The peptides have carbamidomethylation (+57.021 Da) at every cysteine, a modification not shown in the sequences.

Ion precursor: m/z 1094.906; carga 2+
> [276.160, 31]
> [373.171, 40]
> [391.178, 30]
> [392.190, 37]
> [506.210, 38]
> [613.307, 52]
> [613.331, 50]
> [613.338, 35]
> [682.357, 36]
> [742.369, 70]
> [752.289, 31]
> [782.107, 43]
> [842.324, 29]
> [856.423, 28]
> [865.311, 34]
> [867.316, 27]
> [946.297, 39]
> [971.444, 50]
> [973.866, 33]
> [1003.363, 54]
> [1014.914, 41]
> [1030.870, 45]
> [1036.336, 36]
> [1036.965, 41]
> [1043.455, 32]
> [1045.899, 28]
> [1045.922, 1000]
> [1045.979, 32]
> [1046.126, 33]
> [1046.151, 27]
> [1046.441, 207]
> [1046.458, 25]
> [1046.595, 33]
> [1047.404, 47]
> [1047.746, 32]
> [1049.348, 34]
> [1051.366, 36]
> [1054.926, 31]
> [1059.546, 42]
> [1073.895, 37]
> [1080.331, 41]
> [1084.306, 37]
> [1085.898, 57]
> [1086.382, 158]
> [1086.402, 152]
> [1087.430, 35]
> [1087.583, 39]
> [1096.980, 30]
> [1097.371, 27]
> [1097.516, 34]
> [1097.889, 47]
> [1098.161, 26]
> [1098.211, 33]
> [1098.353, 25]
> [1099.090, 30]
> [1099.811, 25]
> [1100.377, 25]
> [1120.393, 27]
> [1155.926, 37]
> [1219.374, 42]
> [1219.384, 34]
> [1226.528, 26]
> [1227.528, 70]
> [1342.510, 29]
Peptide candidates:
#1 LVREDENDAS(ph)DDEDDDEK, 0.99
Chemical formula: C81H126N23O46P; Share of listed intensity explained: 45%; Bond coverage: 8 of 17; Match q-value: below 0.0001; Taxon: Homo sapiens; Observed mass: 2187.797 Da; Residues the ladder does not order: L1-D5, A9-D11, D12-D14, E17-K18
Interpreted peaks: 276.160 -> y2; 391.178 -> y3; 506.210 -> y4; 865.311 -> y7; 613.331 -> b5; 742.369 -> b6; 856.423 -> b7; 971.444 -> b8; 373.171 -> y3-H2O; 1049.348 -> y9-H3PO4; 1120.393 -> y10-H3PO4; 1226.528 -> b11-H3PO4; 1045.922 -> prec-H3PO4^2+; 1085.898 -> prec-H2O^2+; 1086.382 -> prec-NH3^2+

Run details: The biological source of the sample is Homo sapiens. The sample: strain: HEK293T; material: cell lysate; extract: TiO2 phosphopeptide enrichment. The digesting enzyme was trypsin.